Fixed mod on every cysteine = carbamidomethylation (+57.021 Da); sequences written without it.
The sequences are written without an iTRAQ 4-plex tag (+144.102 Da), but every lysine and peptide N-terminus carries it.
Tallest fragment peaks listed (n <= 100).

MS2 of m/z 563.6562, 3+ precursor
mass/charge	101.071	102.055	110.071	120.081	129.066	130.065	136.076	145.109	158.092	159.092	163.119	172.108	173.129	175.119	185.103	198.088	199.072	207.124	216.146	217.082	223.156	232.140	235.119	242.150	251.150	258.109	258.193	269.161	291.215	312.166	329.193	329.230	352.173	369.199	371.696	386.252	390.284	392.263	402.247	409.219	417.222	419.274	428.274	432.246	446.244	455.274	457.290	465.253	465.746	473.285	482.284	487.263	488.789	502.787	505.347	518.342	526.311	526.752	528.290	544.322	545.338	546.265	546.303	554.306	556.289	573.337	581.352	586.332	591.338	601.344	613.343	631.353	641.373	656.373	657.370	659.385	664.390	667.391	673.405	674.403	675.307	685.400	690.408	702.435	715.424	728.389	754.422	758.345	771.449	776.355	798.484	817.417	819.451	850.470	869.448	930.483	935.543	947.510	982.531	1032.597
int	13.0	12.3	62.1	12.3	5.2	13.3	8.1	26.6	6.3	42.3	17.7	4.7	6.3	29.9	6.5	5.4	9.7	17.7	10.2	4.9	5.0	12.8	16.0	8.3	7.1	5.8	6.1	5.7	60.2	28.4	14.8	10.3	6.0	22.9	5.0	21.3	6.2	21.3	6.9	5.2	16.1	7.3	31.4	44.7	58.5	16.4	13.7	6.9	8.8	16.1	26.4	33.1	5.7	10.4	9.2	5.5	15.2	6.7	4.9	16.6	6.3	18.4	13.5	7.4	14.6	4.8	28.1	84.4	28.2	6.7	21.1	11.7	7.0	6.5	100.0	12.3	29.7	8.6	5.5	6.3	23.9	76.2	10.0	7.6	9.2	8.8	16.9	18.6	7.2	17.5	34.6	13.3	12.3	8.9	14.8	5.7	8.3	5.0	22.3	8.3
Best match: LQAEAPHIVVGTPGR
How sure: 99%
Molecular formula: C72[13C]3H125N22[15N]O21
Theoretical neutral mass: 1687.9491 Da
Precursor mass error: -1.4 ppm
Explained intensity: 41%
Taxon: Mus musculus
Neutral mass: 1687.947 Da
Order not shown by the fragments: G11-T12
Ion assignments:
657.370 → b5
586.332 → b4
685.400 → y7
110.071 → imm(H)
446.244 → b7++
798.484 → y8
487.263 → y5
175.119 → y1
312.166 → y3-NH3
145.109 → intact tag
386.252 → b2
754.422 → b6
329.193 → y3
457.290 → b3
101.071 → imm(Q)
232.140 → y2
102.055 → imm(E)
502.787 → b8++
667.391 → y7-H2O
935.543 → y9
1032.597 → y10
158.092 → y1-NH3
258.193 → b1

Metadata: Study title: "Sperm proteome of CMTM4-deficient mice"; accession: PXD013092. The sample was prepared from Mus musculus. Pooled sperm proteins reduced with DTT, alkylated with iodoacetamide, trypsin digested overnight, iTRAQ labelled; analysed on a Q Exactive. The sample: material: sperm; itraq mix: Cmtm4 knockout and wild type. Proteins were subjected to digestion with trypsin. The mass spectrometer used for acquisition was Q Exactive.